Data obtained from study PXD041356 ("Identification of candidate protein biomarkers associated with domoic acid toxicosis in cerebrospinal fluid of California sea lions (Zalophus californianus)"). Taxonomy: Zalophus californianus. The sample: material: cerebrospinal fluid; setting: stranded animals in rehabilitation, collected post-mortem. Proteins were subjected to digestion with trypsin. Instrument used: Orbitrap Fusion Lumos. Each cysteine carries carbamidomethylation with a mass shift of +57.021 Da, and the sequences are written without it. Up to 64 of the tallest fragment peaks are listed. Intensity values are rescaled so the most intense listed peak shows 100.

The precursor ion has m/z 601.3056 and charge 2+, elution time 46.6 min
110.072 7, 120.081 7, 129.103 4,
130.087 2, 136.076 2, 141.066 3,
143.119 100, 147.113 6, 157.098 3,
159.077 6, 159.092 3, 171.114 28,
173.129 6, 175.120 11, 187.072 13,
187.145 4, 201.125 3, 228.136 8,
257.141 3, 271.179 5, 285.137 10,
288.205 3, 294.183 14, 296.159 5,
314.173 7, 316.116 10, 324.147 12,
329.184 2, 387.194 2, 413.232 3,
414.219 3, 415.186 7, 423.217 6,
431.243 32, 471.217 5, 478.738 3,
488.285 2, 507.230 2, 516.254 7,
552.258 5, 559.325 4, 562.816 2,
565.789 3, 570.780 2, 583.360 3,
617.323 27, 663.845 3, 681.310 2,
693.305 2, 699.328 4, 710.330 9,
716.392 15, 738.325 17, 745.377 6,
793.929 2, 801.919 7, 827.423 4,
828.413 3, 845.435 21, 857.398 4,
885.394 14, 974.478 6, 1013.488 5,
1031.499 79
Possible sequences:
* AVGEEVWHFK [99%]
Modifications: none | Calculated mass: 1200.5928 Da | Error: +3.2 ppm | Explained intensity: 77% | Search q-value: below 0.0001 | Measured neutral mass: 1200.597 Da | Order not fixed by the main ion series: none
Peak assignments: 110.072 -> Imm-H, 120.081 -> Imm-F, 129.103 -> y1-H2O, 130.087 -> y1-NH3, 143.119 -> a2, 147.113 -> y1, 157.098 -> int. VG, 159.077 -> int. GE-CO, 159.092 -> Imm-W, 171.114 -> b2, 187.072 -> int. GE, 228.136 -> b3, 257.141 -> int. HF-CO, 285.137 -> int. HF, 294.183 -> y2, 316.116 -> int. GEE, 324.147 -> int. WH, 413.232 -> y3-H2O, 414.219 -> y3-NH3, 415.186 -> int. VGEE, 423.217 -> y6 2+, 431.243 -> y3, 471.217 -> int. WHF, 478.738 -> y7-H2O 2+, 516.254 -> y8 2+, 552.258 -> int. EVWH, 565.789 -> y9 2+, 617.323 -> y4, 716.392 -> y5, 827.423 -> y6-H2O, 828.413 -> y6-NH3, 845.435 -> y6, 974.478 -> y7, 1013.488 -> y8-H2O, 1031.499 -> y8